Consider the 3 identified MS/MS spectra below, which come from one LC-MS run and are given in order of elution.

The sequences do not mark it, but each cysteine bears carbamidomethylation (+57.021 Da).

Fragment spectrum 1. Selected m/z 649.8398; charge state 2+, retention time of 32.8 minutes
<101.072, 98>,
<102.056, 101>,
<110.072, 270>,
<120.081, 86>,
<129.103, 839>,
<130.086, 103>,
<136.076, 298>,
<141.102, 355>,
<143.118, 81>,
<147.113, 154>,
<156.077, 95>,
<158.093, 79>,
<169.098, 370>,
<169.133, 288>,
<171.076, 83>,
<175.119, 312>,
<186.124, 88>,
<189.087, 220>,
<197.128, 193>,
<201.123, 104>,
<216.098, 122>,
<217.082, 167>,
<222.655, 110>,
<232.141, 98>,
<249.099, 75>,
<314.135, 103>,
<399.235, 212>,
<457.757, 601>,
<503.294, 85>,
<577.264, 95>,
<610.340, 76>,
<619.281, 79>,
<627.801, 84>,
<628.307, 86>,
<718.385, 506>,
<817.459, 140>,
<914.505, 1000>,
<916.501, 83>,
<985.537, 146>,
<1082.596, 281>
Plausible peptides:
1) SEPAPVSQLQSR - confident, 99%
Elemental formula: C54H91N17O20; Theoretical neutral mass: 1297.6626 Da; Intensity explained: 62%; Precursor neutral mass: 1297.665 Da
Explained peaks:
<101.072, 98> [imm Q],
<102.056, 101> [imm E],
<110.072, 270> [?],
<120.081, 86> [?],
<129.103, 839> [?],
<130.086, 103> [?],
<136.076, 298> [?],
<141.102, 355> [int. PA-28],
<143.118, 81> [?],
<147.113, 154> [?],
<156.077, 95> [?],
<158.093, 79> [y1-17],
<169.098, 370> [int. PA],
<169.133, 288> [int. PV-28],
<171.076, 83> [?],
<175.119, 312> [y1],
<186.124, 88> [?],
<189.087, 220> [a2],
<197.128, 193> [int. PV],
<201.123, 104> [?],
<216.098, 122> [int. SQ],
<217.082, 167> [b2],
<222.655, 110> [?],
<232.141, 98> [?],
<249.099, 75> [?],
<314.135, 103> [b3],
<399.235, 212> [?],
<457.757, 601> [y8^2],
<503.294, 85> [y4],
<577.264, 95> [?],
<610.340, 76> [?],
<619.281, 79> [?],
<627.801, 84> [?],
<628.307, 86> [?],
<718.385, 506> [y6],
<817.459, 140> [y7],
<914.505, 1000> [y8],
<916.501, 83> [?],
<985.537, 146> [y9],
<1082.596, 281> [y10]

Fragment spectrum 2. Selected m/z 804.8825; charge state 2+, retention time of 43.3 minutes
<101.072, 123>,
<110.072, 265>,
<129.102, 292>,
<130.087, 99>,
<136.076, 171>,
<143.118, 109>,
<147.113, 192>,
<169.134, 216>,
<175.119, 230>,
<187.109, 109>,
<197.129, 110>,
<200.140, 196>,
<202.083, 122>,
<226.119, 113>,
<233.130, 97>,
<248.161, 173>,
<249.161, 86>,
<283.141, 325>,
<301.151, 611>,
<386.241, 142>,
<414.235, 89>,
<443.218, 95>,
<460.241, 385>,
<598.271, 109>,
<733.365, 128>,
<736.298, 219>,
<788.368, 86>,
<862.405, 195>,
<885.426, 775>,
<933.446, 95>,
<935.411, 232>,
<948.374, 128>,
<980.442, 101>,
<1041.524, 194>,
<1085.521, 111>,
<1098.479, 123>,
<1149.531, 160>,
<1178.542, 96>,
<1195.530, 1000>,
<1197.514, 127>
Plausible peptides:
1) VSNLPYSMQEPDTK - confident, 99%
Elemental formula: C69H109N17O25S; Theoretical neutral mass: 1607.7501 Da; Intensity explained: 58%; Precursor neutral mass: 1607.750 Da
Explained peaks:
<101.072, 123> [imm Q],
<110.072, 265> [?],
<129.102, 292> [y1-18],
<130.087, 99> [y1-17],
<136.076, 171> [imm Y],
<143.118, 109> [?],
<147.113, 192> [y1],
<169.134, 216> [?],
<175.119, 230> [?],
<187.109, 109> [b2],
<197.129, 110> [?],
<200.140, 196> [?],
<202.083, 122> [int. SN],
<226.119, 113> [?],
<233.130, 97> [?],
<248.161, 173> [y2],
<249.161, 86> [?],
<283.141, 325> [b3-18],
<301.151, 611> [b3],
<386.241, 142> [a4],
<414.235, 89> [b4],
<443.218, 95> [y4-17],
<460.241, 385> [y4],
<598.271, 109> [y10^2],
<733.365, 128> [?],
<736.298, 219> [int. PYSMQE],
<788.368, 86> [?],
<862.405, 195> [?],
<885.426, 775> [?],
<933.446, 95> [?],
<935.411, 232> [y8],
<948.374, 128> [?],
<980.442, 101> [?],
<1041.524, 194> [?],
<1085.521, 111> [?],
<1098.479, 123> [y9],
<1149.531, 160> [b10],
<1178.542, 96> [?],
<1195.530, 1000> [y10],
<1197.514, 127> [?]

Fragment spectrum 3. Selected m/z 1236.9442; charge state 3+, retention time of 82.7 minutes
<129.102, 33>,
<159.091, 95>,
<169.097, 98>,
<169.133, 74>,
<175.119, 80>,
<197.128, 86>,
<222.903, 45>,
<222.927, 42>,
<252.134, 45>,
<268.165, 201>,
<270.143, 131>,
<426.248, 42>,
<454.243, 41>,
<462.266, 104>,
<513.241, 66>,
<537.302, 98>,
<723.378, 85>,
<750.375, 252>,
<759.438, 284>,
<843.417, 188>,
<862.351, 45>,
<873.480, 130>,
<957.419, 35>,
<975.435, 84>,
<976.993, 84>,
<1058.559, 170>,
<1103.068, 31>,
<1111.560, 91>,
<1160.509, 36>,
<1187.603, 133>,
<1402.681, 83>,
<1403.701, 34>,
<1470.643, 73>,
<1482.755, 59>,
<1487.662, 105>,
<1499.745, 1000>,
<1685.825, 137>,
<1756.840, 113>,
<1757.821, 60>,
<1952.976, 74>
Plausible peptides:
1) ATEATSDWLNANNVPATPVAWPSQEGQNPSLSSIR - probable, 90%
Elemental formula: C160H246N46O56; Theoretical neutral mass: 3707.7816 Da; Intensity explained: 87%; Precursor neutral mass: 3707.811 Da
Explained peaks:
<129.102, 33> [?],
<159.091, 95> [imm W],
<169.097, 98> [int. PA],
<169.133, 74> [int. VP-28],
<175.119, 80> [y1],
<197.128, 86> [int. VP],
<222.903, 45> [?],
<222.927, 42> [?],
<252.134, 45> [int. PAT-18],
<268.165, 201> [int. VPA],
<270.143, 131> [int. PAT],
<426.248, 42> [?],
<454.243, 41> [int. PVAW],
<462.266, 104> [y4],
<513.241, 66> [?],
<537.302, 98> [int. PATPVA],
<723.378, 85> [?],
<750.375, 252> [y14^2],
<759.438, 284> [y7],
<843.417, 188> [y15^2],
<862.351, 45> [b8],
<873.480, 130> [y8],
<957.419, 35> [b9-18],
<975.435, 84> [b9],
<976.993, 84> [y18^2],
<1058.559, 170> [y10],
<1103.068, 31> [?],
<1111.560, 91> [y21^2],
<1160.509, 36> [b11],
<1187.603, 133> [y11],
<1402.681, 83> [y13],
<1403.701, 34> [?],
<1470.643, 73> [b14-17],
<1482.755, 59> [?],
<1487.662, 105> [b14],
<1499.745, 1000> [y14],
<1685.825, 137> [y15],
<1756.840, 113> [?],
<1757.821, 60> [?],
<1952.976, 74> [y18]

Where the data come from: The biological source of the sample is Homo sapiens. Recorded for this sample: material: liver tissue; method: LC-MS/MS, Q Exactive HF. Fragmentation used: HCD.